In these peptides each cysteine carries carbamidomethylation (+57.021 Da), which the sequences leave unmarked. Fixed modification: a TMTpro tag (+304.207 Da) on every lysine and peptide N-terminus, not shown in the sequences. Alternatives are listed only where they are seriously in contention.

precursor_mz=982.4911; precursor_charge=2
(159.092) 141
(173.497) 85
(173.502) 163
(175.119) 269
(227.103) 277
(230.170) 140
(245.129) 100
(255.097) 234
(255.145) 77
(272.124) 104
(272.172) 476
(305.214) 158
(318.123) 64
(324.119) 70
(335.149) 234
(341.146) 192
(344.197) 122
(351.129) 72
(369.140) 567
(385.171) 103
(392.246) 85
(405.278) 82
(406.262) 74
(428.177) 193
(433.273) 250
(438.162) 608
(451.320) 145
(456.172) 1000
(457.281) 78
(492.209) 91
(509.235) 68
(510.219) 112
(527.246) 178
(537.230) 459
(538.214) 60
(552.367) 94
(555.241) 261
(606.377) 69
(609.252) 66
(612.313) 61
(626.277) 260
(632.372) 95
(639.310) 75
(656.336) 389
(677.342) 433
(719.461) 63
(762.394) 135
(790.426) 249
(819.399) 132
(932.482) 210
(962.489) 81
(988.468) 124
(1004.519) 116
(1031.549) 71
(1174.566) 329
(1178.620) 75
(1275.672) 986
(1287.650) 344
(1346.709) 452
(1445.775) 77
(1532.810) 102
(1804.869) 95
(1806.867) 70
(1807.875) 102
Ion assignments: 175.119 (y_1), 335.149 (y_2), 1174.566 (y_10), 1287.650 (y_11), 433.273 (b_1), 677.342 (b_3), 790.426 (b_4), 318.123 (y_2-NH3), 405.278 (a_1), 159.092 (immonium W), 305.214 (tag ion)
Top hit: QEDIPISGWAVECR, probability 0.90
Molecular formula: C79[13C]7H135N21[15N]2O27S
Error: -6.0 ppm
Bonds covered: 5 of 13
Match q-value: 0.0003
Source protein: Propionyl-CoA carboxylase alpha chain, mitochondrial (Pcca, P14882)
Location: 395-408
Protein's organism: Rattus norvegicus

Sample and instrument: Species: Rattus norvegicus. Recorded for this sample: material: whole brain. Digestion: trypsin. Spectra from Orbitrap Fusion, fragmentation method HCD.